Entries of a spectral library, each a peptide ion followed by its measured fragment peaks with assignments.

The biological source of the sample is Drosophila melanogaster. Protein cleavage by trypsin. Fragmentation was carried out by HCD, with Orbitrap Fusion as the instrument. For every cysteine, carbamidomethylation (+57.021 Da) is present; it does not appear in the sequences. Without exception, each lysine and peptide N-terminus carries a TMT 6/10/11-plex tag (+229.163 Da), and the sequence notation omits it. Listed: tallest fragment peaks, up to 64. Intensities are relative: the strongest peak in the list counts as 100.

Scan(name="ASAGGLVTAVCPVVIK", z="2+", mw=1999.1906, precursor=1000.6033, peak_mz=[110.07, 133.04, 136.08, 183.11, 183.15, 197.13, 203.73, 227.96, 229.75, 230.17, 240.10, 248.18, 254.15, 273.21, 301.21, 343.25, 344.27, 357.16, 360.24, 376.28, 388.24, 432.19, 434.76, 456.23, 459.28, 470.28, 489.36, 516.30, 522.04, 573.32, 588.43, 589.32, 597.74, 639.35, 658.41, 683.42, 686.40, 717.42, 757.48, 784.55, 785.47, 821.92, 859.44, 886.52, 887.48, 929.56, 939.54, 944.58, 957.55, 1043.65, 1056.63, 1098.76, 1125.64, 1188.67, 1215.72, 1216.65, 1314.80, 1511.83, 1555.61, 1668.70, 1842.08, 1845.08, 2015.72, 2034.02], rel_int=[17, 8, 14, 9, 9, 15, 7, 35, 7, 100, 9, 10, 8, 14, 17, 12, 8, 17, 10, 82, 27, 9, 16, 10, 17, 22, 41, 17, 8, 37, 37, 7, 8, 9, 21, 8, 46, 9, 8, 41, 43, 9, 8, 48, 11, 10, 14, 37, 45, 9, 32, 8, 7, 11, 13, 33, 11, 8, 10, 9, 13, 10, 10, 9], label=["", "immonium C(cam)", "", "", "", "internal PV", "", "", "", "tag ion", "", "", "", "a1", "b1", "", "", "internal VCP", "a2", "y1", "b2", "internal TAVC", "", "internal VCPV", "b3", "", "y2", "b4", "", "b5", "y3", "", "", "", "a6", "", "b6", "", "a7", "y5", "b7", "", "", "b8", "", "a9", "b9-H2O", "y6", "b9", "y7", "b10", "", "", "a11", "y9", "b11", "y10", "b14", "", "", "", "", "", ""])
How sure: 99%

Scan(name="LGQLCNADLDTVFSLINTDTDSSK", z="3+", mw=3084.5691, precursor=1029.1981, peak_mz=[120.08, 136.08, 169.13, 173.13, 175.12, 197.13, 199.07, 201.12, 217.08, 227.10, 227.96, 229.12, 230.17, 312.16, 330.18, 343.25, 376.28, 412.75, 433.30, 441.25, 459.28, 461.15, 463.31, 473.24, 491.18, 493.77, 528.33, 542.77, 550.34, 551.28, 560.36, 613.42, 641.42, 659.34, 665.37, 715.86, 716.36, 766.42, 784.37, 801.45, 802.39, 803.39, 826.52, 827.52, 881.44, 888.48, 915.49, 916.48, 982.49, 986.53, 1007.54, 1032.59, 1056.56, 1084.53, 1096.53, 1101.55, 1209.62, 1210.62, 1214.63, 1329.67, 1387.69, 1412.70, 1430.72, 2239.63], rel_int=[36, 23, 11, 19, 16, 15, 11, 19, 19, 15, 32, 17, 46, 24, 15, 14, 55, 18, 15, 12, 13, 22, 28, 13, 18, 56, 64, 24, 78, 28, 24, 12, 67, 12, 26, 12, 19, 49, 11, 35, 27, 55, 17, 62, 40, 40, 56, 75, 22, 38, 13, 13, 24, 14, 48, 100, 19, 26, 19, 28, 12, 45, 28, 17], label=["immonium F", "", "", "internal TV-CO", "", "", "internal DT-H2O", "internal TV", "internal DT", "", "", "internal DL", "tag ion", "", "", "b1", "y1", "", "", "", "", "internal CNAD", "y2", "", "", "", "b3", "", "y3", "", "", "a4", "b4", "", "y4", "", "", "y5", "", "b5", "", "", "", "", "y6", "", "b6", "", "y7", "b7", "", "", "", "b8-NH3", "y8", "b8", "y9", "y9 13C", "b9", "b10", "", "b11-H2O", "b11", ""])
How sure: 99%

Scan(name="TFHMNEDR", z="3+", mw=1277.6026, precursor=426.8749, peak_mz=[110.07, 112.09, 113.07, 115.09, 116.07, 120.08, 136.08, 158.09, 173.15, 175.12, 176.16, 205.88, 212.10, 227.07, 227.96, 230.11, 230.17, 244.09, 246.09, 248.18, 268.11, 273.12, 285.13, 287.19, 290.15, 294.18, 303.22, 308.18, 313.21, 330.21, 331.22, 376.28, 384.15, 401.17, 406.27, 411.25, 419.19, 430.72, 434.26, 450.29, 460.27, 478.29, 498.19, 499.18, 516.20, 533.23, 544.20, 587.35, 611.36, 615.34, 647.25, 664.27, 675.24, 708.42, 801.33, 1144.33, 1307.03, 1316.11], rel_int=[100, 3, 2, 2, 2, 10, 1, 6, 1, 21, 2, 1, 1, 1, 4, 1, 10, 2, 2, 2, 1, 4, 1, 2, 10, 8, 7, 4, 3, 1, 33, 3, 1, 1, 2, 1, 3, 1, 4, 17, 5, 39, 1, 1, 4, 14, 2, 7, 3, 5, 2, 17, 1, 1, 2, 1, 1, 1], label=["immonium H", "immonium R-NH3", "", "", "", "immonium F", "", "y1-NH3", "", "y1", "", "", "", "", "", "", "tag ion", "internal NE", "internal MN", "", "", "y2-NH3", "internal FH", "", "y2", "", "a1", "b3++", "", "", "b1", "", "", "y6++", "", "", "y3", "b5++", "", "a2", "b2-H2O", "b2", "", "", "y4-NH3", "y4", "", "a3", "", "b3", "y5-NH3", "y5", "", "", "y6", "", "", ""])
How sure: 99%

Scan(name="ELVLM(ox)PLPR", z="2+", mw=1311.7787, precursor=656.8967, peak_mz=[110.07, 115.61, 115.87, 120.08, 120.31, 136.08, 140.20, 151.12, 156.08, 156.26, 156.47, 158.09, 170.78, 171.08, 175.12, 183.15, 227.96, 230.17, 248.14, 255.14, 266.05, 272.17, 276.13, 302.88, 326.87, 331.22, 353.22, 359.21, 376.28, 461.21, 467.25, 472.30, 480.29, 482.31, 501.43, 530.28, 531.28, 543.37, 571.37, 580.44, 589.86, 624.90, 649.38, 684.45, 752.37, 767.49, 804.92, 890.58, 949.62, 1090.66, 1093.67, 1094.67, 1132.77], rel_int=[15, 5, 5, 8, 5, 7, 4, 4, 5, 4, 4, 8, 4, 5, 7, 8, 9, 21, 7, 27, 4, 6, 6, 4, 5, 5, 5, 18, 9, 5, 7, 12, 11, 6, 5, 6, 7, 12, 16, 7, 6, 100, 8, 20, 5, 21, 5, 10, 5, 26, 7, 13, 5], label=["", "", "", "", "", "", "", "", "", "", "", "y1-NH3", "", "", "y1", "", "", "tag ion", "", "y2-NH3", "", "y2", "", "", "", "a1", "", "b1", "", "", "", "b2", "", "y4", "", "", "", "a3", "b3", "", "", "precursor-CH4SO++", "", "b4", "", "b5-CH4SO", "", "y8-CH4SO", "", "", "", "", ""])
How sure: 99%